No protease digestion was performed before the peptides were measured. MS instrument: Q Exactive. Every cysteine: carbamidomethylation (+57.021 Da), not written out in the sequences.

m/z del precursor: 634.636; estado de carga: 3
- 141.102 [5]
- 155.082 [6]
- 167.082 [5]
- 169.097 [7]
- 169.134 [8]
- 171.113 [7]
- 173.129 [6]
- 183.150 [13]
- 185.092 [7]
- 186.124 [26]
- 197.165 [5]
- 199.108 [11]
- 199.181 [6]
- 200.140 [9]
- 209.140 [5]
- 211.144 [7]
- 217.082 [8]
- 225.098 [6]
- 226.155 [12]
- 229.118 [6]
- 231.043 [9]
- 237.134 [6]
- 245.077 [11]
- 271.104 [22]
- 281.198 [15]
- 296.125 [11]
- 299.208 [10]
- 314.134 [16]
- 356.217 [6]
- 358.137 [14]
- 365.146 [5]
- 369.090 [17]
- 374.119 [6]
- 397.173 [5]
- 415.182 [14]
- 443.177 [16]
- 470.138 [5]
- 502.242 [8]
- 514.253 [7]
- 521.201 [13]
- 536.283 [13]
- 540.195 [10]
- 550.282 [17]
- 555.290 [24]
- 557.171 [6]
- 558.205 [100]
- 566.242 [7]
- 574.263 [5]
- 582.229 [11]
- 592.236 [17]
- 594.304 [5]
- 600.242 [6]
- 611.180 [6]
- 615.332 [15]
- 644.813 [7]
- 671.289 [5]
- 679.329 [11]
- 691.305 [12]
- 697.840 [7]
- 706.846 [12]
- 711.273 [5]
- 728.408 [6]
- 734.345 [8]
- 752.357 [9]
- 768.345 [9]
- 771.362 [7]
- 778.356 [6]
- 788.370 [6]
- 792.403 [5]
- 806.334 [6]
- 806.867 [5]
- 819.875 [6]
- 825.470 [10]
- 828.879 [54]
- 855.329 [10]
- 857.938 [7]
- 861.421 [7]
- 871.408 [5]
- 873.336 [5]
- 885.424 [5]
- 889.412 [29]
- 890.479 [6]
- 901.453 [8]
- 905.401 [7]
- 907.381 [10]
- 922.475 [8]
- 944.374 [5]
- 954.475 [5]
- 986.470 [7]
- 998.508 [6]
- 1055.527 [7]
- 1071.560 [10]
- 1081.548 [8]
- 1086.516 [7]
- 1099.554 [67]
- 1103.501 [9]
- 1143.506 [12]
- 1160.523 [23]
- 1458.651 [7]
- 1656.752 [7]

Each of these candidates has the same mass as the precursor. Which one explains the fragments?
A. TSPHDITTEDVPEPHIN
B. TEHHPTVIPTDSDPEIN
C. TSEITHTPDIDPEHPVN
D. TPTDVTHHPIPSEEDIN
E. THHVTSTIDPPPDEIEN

Pick D, TPTDVTHHPIPSEEDIN. A count of matched b and y ions gives 4 for A, 3 for B, 1 for C, 13 for D and 1 for E.

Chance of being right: 0.98
Ions assigned:
ion	m/z
b2	199.108
b4	415.182
b5	514.253
b7	752.357
b8	889.412
b9	986.470
b10	1099.554
b10(2+)	550.282
b13(2+)	706.846
b14(2+)	771.362
b15	1656.752
b15(2+)	828.879
b16(2+)	885.424
y2-NH3	229.118
b4-H2O	397.173
b7-H2O	734.345
b8-H2O	871.408
b10-H2O	1081.548
b13-H2O(2+)	697.840
b15-H2O(2+)	819.875
a2	171.113
a8	861.421
a10	1071.560
int PTD-H2O	296.125
int PTD	314.134
int EED	374.119
int PSEE	443.177
int PSEED	558.205
int PSEEDI	671.289